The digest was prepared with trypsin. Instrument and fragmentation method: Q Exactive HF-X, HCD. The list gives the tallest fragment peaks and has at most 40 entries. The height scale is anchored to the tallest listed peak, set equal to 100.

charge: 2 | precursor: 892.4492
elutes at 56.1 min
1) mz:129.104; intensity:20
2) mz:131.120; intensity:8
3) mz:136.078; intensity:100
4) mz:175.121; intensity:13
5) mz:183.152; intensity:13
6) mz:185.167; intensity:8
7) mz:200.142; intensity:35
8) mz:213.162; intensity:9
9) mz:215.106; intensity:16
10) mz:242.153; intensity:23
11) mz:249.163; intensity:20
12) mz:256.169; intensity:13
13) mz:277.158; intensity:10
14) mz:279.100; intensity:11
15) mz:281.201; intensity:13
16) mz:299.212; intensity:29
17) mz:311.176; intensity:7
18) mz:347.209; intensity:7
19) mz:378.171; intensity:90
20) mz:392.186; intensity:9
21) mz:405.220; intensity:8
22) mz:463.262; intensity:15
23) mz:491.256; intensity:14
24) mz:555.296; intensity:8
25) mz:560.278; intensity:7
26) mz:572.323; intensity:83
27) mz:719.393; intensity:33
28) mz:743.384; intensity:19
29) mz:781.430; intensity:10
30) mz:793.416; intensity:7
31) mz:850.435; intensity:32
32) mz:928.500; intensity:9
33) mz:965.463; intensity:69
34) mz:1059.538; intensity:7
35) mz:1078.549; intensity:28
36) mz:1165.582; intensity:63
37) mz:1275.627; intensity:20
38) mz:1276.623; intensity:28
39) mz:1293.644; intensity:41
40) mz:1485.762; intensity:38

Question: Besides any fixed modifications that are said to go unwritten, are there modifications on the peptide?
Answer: The answer is no.

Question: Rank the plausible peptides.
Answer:
* VDYIQSIDMFPQTAR (prob. 0.99)

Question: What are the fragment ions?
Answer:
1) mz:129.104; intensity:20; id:?
2) mz:131.120; intensity:8; id:?
3) mz:136.078; intensity:100; id:immonium Y
4) mz:175.121; intensity:13; id:y_1
5) mz:183.152; intensity:13; id:?
6) mz:185.167; intensity:8; id:?
7) mz:200.142; intensity:35; id:?
8) mz:213.162; intensity:9; id:?
9) mz:215.106; intensity:16; id:b_2
10) mz:242.153; intensity:23; id:int(IQ)
11) mz:249.163; intensity:20; id:int(YI-CO)
12) mz:256.169; intensity:13; id:?
13) mz:277.158; intensity:10; id:int(YI)
14) mz:279.100; intensity:11; id:int(DY)
15) mz:281.201; intensity:13; id:?
16) mz:299.212; intensity:29; id:?
17) mz:311.176; intensity:7; id:?
18) mz:347.209; intensity:7; id:y_3
19) mz:378.171; intensity:90; id:b_3
20) mz:392.186; intensity:9; id:int(DYI)
21) mz:405.220; intensity:8; id:int(YIQ)
22) mz:463.262; intensity:15; id:a_4
23) mz:491.256; intensity:14; id:b_4
24) mz:555.296; intensity:8; id:y_5-NH3
25) mz:560.278; intensity:7; id:?
26) mz:572.323; intensity:83; id:y_5
27) mz:719.393; intensity:33; id:y_6
28) mz:743.384; intensity:19; id:?
29) mz:781.430; intensity:10; id:?
30) mz:793.416; intensity:7; id:?
31) mz:850.435; intensity:32; id:y_7
32) mz:928.500; intensity:9; id:?
33) mz:965.463; intensity:69; id:y_8
34) mz:1059.538; intensity:7; id:?
35) mz:1078.549; intensity:28; id:y_9
36) mz:1165.582; intensity:63; id:y_10
37) mz:1275.627; intensity:20; id:y_11-H2O
38) mz:1276.623; intensity:28; id:y_11-NH3
39) mz:1293.644; intensity:41; id:y_11
40) mz:1485.762; intensity:38; id:?

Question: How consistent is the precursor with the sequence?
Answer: Error +12.8 ppm vs. calculated m/z 892.4378.